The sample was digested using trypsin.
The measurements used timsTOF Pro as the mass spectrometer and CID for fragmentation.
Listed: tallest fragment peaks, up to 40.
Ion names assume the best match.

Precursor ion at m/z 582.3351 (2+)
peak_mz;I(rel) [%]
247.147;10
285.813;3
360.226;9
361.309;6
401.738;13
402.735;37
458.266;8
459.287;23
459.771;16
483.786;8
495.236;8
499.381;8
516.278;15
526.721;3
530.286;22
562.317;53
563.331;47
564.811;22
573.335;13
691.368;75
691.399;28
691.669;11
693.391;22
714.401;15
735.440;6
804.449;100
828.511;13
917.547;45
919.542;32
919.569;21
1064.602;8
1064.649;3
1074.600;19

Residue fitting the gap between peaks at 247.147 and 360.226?
Delta = 113.079; match: leucine or isoleucine (L/I) (residue mass 113.084).

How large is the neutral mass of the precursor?
1162.656 Da = 2 × (m/z − 1.00728).

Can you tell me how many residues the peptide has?
The peptide is 9 residues long.

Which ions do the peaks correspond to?
y4 at 562.317, y5 +E at 691.368, y6 +I at 804.449, y7 +I at 917.547, y8 +F at 1064.602, b2 +VF at 247.147, b3 +I at 360.226, precursor-H2O 2+ at 573.335

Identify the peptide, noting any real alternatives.
VFIIEC[Carbamidomethyl]VKR
Assignment confidence: 0.99
Also possible: none found

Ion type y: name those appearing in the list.
y4, y5, y6, y7 and y8.

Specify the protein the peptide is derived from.
AT4g38690/F20M13_250 (F20M13.250, Q9SZP6), residues 276 to 284.